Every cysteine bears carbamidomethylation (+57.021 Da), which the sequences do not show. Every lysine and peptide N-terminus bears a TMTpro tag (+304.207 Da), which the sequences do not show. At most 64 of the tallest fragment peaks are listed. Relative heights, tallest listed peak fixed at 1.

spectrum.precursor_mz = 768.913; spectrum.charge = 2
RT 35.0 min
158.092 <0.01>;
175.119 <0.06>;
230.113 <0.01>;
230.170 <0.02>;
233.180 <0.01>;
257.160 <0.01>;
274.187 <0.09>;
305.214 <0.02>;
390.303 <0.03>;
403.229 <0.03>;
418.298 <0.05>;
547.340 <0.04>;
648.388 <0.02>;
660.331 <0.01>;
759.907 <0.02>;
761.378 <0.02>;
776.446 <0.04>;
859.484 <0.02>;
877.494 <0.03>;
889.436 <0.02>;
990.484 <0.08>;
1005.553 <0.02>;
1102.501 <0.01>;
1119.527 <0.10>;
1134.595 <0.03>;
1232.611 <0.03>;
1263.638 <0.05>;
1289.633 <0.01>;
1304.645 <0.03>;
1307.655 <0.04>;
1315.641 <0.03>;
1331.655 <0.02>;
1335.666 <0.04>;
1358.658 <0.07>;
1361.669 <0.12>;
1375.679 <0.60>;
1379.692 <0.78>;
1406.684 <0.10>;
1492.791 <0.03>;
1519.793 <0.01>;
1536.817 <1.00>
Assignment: IETQTQEEVR, 99%
Mods: only the fixed ones; Elemental formula: C58[13C]7H110N16[15N]2O24; Calculated monoisotopic mass: 1535.8116 Da; Intensity explained: 48%; Bond coverage: 9 of 9; Precursor neutral mass: 1535.811 Da; Order not fixed by the main ion series: none
Identified fragments:
- 1536.817: precursor
- 1119.527: y(9)
- 274.187: y(2)
- 990.484: y(8)
- 175.119: y(1)
- 418.298: b(1)
- 1263.638: b(8)
- 776.446: b(4)
- 547.340: b(2)
- 877.494: b(5)
- 390.303: a(1)
- 403.229: y(3)
- 1134.595: b(7)
- 759.907: precursor-H2O²⁺
- 305.214: cleaved tag
- 648.388: b(3)
- 761.378: y(6)
- 1005.553: b(6)
- 859.484: b(5)-H2O
- 889.436: y(7)
- 257.160: y(2)-NH3
- 1102.501: y(9)-NH3
- 158.092: y(1)-NH3
- 660.331: y(5)

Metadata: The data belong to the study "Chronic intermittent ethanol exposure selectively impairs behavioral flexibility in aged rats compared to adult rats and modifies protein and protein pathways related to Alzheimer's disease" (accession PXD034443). The sample under study is from Rattus norvegicus. Proteolysis: trypsin. Mass spectrometer: Q Exactive HF.